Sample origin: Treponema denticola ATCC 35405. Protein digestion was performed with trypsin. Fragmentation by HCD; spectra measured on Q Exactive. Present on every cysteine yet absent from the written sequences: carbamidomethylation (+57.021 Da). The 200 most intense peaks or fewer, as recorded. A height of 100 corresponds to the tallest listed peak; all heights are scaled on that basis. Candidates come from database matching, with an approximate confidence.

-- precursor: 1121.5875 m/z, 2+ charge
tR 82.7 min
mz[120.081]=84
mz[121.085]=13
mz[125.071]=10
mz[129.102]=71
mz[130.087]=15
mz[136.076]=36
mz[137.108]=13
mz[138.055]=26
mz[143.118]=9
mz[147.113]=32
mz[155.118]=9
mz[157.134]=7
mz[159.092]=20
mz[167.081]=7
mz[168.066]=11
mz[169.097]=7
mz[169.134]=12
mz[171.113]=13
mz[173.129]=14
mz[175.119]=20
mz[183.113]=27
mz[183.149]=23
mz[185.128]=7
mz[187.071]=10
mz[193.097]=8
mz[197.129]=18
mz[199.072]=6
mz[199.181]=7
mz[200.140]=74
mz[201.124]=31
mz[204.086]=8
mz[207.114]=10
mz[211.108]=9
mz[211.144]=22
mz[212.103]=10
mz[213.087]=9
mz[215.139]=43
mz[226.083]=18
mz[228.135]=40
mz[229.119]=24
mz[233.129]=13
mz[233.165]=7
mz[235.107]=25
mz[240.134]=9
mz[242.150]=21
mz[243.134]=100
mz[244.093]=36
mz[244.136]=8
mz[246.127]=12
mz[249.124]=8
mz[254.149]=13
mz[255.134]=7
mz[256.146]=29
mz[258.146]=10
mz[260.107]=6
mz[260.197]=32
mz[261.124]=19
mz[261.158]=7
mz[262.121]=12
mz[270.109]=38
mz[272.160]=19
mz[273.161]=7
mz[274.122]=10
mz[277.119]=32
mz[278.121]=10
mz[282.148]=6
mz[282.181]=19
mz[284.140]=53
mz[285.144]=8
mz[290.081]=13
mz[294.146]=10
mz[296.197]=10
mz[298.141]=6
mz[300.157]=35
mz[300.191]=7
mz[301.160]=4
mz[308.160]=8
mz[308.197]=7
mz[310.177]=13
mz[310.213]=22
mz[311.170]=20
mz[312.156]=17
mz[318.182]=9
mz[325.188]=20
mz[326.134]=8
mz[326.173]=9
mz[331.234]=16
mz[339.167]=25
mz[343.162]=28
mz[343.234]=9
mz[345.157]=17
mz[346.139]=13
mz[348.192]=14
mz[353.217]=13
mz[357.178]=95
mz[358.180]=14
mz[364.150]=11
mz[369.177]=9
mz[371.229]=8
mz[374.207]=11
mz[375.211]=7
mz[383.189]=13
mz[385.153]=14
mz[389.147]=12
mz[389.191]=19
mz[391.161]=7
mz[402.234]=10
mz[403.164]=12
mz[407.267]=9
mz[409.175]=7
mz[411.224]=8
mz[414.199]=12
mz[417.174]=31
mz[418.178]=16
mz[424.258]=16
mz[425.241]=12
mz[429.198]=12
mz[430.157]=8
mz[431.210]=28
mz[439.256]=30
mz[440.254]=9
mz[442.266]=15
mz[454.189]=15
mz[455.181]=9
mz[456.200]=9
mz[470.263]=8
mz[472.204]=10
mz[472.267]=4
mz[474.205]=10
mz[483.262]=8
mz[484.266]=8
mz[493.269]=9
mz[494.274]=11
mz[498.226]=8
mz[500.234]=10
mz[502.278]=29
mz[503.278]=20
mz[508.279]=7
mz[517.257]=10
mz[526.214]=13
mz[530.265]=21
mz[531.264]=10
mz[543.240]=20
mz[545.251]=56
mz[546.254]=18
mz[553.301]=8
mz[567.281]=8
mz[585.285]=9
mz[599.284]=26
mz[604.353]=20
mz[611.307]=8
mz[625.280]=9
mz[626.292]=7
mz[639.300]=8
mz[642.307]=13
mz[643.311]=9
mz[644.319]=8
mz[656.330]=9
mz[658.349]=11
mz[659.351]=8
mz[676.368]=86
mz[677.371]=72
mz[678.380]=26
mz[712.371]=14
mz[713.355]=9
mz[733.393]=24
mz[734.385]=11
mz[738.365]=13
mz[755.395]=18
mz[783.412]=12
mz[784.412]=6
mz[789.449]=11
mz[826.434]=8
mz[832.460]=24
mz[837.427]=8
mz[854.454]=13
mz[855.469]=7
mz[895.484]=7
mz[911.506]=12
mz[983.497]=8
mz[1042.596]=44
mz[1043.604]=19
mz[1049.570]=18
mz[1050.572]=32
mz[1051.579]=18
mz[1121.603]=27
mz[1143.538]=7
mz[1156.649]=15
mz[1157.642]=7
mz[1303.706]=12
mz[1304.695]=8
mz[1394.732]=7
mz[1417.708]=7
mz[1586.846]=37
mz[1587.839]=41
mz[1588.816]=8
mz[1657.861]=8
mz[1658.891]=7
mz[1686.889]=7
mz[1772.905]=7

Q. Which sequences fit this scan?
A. IENIDAPWFNPIVECIAKL - confident, 99%

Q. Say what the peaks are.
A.
260.197  y2
331.234  y3
604.353  y5
733.393  y6
832.460  y7
1042.596  y9
1156.649  y10
1303.706  y11
1586.846  y13
1657.861  y14
1772.905  y15
243.134  b2
357.178  b3
470.263  b4
585.285  b5
656.330  b6
339.167  b3-H2O
567.281  b5-H2O
639.300  b6-NH3
215.139  a2
442.266  a4
300.157  internal IDA
310.213  internal PIV
325.188  internal NPI
343.162  internal NID
345.157  internal CIA
385.153  internal ECI-H2O
389.147  internal VEC
403.164  internal ECI
414.199  internal NIDA
424.258  internal NPIV
431.210  internal PWF
439.256  internal PIVE
472.204  internal ENID
474.205  internal ECIA
545.251  internal PWFN
599.284  internal PIVEC
642.307  internal PWFNP
712.371  internal PIVECI
120.081  immonium F
159.092  immonium W
121.085  immonium F M+1
244.136  b2 M+1
301.160  internal IDA M+1
358.180  b3 M+1
546.254  internal PWFN M+1
643.311  internal PWFNP M+1
1043.604  y9 M+1
1157.642  y10 M+1
1587.839  y13 M+1

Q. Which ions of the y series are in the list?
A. y2, y3, y5, y6, y7, y9, y10, y11, y13, y14 and y15.

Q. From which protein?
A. Iron-sulfur cluster carrier protein (TDE_2518, Q73JW9), residues 258 to 276.

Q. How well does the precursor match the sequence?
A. The error is +4.5 ppm relative to the theoretical m/z of 1121.5825.